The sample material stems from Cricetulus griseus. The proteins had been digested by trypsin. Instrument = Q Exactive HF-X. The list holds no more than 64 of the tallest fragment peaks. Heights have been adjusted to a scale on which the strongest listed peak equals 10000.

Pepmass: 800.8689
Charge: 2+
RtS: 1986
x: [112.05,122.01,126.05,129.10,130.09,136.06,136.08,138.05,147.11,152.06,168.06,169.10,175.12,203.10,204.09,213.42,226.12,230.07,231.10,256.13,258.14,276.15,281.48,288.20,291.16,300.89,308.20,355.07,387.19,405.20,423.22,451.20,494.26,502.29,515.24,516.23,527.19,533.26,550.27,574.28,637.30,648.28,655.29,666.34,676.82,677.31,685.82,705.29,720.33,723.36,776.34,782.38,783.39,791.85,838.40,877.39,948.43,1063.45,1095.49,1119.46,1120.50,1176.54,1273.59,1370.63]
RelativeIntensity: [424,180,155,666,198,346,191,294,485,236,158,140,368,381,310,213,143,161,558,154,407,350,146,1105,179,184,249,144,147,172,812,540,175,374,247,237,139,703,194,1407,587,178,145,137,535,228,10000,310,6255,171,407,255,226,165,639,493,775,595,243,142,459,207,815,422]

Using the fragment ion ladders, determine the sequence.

The neutral mass of the precursor (m/z 800.8689, 2+) is 1599.723 Da.

Series: y; read from: C-terminus; start: water plus a proton (19.018):
y1 147.11: +128.09 = K
y2 276.15: +129.04 = E
y4 533.26: +257.11 = a gap, perhaps A + W, or E + Q
y5 648.28: +115.02 = D
y6 705.29: +57.01 = G
y7 776.34: +71.05 = A
y8 877.39: +101.05 = T
y9 948.43: +71.04 = A
y10 1063.45: +115.02 = tentatively D
y11 1176.54: +113.09 = L/I
y12 1273.59: +97.05 = P
y13 1370.63: +97.04 = P
MH+ exceeds the last y ion by 230.10, corresponding to a gap, perhaps E + T, or M + V

Putting the steps together: <gap 230.10>PPL<gap 115.02>ATAGD<gap 257.11>EK. This is not a full sequence. I and L are not distinguished.

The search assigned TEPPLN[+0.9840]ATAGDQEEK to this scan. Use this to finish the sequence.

TE weighs 230.090, for the gap of 230.10.
N[+0.9840] weighs 115.027, for the gap of 115.02.
QE weighs 257.101, for the gap of 257.11.
Peptide mass: 1599.726 Da (calculated).

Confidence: confident, 99%
Fragment assignments:
147.11 → y1 +K
276.15 → y2 +E
533.26 → y4 +QE
648.28 → y5 +D
705.29 → y6 +G
776.34 → y7 +A
877.39 → y8 +T
948.43 → y9 +A
1063.45 → y10 +N[+0.9840]
1176.54 → y11 +L
1273.59 → y12 +P
637.30 → y12(2+)
1370.63 → y13 +P
685.82 → y13(2+)
231.10 → b2 +TE
129.10 → y1-H2O
130.09 → y1-NH3
258.14 → y2-H2O
387.19 → y3-H2O
515.24 → y4-H2O
516.23 → y4-NH3
676.82 → y13-H2O(2+)
677.31 → y13-NH3(2+)
203.10 → a2
308.20 → int PPL
423.22 → int PPLN[+0.9840]
494.26 → int PPLN[+0.9840]A